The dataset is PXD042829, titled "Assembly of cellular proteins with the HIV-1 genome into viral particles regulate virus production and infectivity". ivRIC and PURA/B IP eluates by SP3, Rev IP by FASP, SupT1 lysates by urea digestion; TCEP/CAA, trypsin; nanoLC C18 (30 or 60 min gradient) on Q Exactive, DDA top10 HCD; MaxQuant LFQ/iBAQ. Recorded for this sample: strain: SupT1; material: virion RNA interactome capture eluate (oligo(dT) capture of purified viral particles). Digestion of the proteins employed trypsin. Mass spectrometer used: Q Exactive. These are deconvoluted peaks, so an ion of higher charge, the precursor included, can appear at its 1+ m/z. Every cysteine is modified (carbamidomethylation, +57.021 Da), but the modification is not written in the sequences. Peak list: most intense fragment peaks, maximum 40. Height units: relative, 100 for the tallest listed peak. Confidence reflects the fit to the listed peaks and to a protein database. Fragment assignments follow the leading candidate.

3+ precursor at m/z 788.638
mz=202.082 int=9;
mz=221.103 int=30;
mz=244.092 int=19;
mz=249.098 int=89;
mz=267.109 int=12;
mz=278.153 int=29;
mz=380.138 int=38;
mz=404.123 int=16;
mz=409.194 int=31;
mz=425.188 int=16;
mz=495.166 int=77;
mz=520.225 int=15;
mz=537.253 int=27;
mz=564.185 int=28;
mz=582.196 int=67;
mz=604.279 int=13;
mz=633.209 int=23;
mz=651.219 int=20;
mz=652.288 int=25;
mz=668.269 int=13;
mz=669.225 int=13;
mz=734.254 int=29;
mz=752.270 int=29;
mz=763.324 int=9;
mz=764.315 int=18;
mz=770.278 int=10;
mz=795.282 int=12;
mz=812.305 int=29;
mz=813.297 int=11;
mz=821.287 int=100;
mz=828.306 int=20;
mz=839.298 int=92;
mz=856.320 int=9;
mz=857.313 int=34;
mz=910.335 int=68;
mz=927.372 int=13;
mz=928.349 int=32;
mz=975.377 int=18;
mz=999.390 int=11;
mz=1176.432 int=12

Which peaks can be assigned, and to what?
202.082,int(SN)
221.103,a2
249.098,b2
278.153,y2
380.138,b3
425.188,y3
495.166,b4
564.185,b5-H2O
582.196,b5
651.219,b6-H2O
669.225,b6
752.270,b7-H2O
763.324,y6-CH4SO
770.278,b7
839.298,b8-H2O
857.313,b8
910.335,b9-H2O
928.349,b9
999.390,b10

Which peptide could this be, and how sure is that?
1) [Gln->pyro-Glu]-QHMDSSTSAASSSNYCNQM[Oxidation]MK - very likely, 90%
2) [Gln->pyro-Glu]-QHMDSSTSAASSSNYCNQMM[Oxidation]K - long shot, 10%
Positional isomers that this scan does not fully resolve.

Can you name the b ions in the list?
b2, b3, b4, b5, b6, b7, b8, b9 and b10.

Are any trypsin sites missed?
No missed sites.

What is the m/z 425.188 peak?
m/z 425.188, ion y3, the last 3 residues (MMK), charge 1+.

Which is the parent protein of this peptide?
Ribonuclease pancreatic (RNASE1, P61823, Bos taurus), residues 37 to 57.